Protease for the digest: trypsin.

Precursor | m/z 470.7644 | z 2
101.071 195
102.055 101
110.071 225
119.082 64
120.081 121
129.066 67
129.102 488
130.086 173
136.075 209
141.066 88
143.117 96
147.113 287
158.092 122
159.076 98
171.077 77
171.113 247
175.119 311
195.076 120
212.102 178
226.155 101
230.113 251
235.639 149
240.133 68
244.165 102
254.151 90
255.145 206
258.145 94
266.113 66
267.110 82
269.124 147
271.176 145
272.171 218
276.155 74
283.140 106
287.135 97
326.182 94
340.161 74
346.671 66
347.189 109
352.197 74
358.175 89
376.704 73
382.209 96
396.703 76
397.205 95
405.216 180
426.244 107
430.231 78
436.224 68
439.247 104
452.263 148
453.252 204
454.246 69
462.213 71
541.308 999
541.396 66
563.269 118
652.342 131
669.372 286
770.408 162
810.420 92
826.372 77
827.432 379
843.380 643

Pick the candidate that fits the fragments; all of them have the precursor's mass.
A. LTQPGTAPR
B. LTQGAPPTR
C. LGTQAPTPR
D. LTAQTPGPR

C

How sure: 99%
Labelled peaks:
101.071 → imm Q
141.066 → int GT-H2O
143.117 → a2
158.092 → y1-NH3
159.076 → int GT
171.113 → b2
175.119 → y1
212.102 → int TQ-H2O
230.113 → int TQ
235.639 → y4^2+
244.165 → a3
254.151 → b3-H2O
255.145 → y2-NH3
269.124 → int GTQ-H2O
272.171 → y2
287.135 → int GTQ
326.182 → y6-H2O^2+
376.704 → y7-H2O^2+
382.209 → b4-H2O
405.216 → y8-H2O^2+
452.263 → y4-H2O
453.252 → b5-H2O
541.308 → y5
669.372 → y6
770.408 → y7
810.420 → y8-NH3
827.432 → y8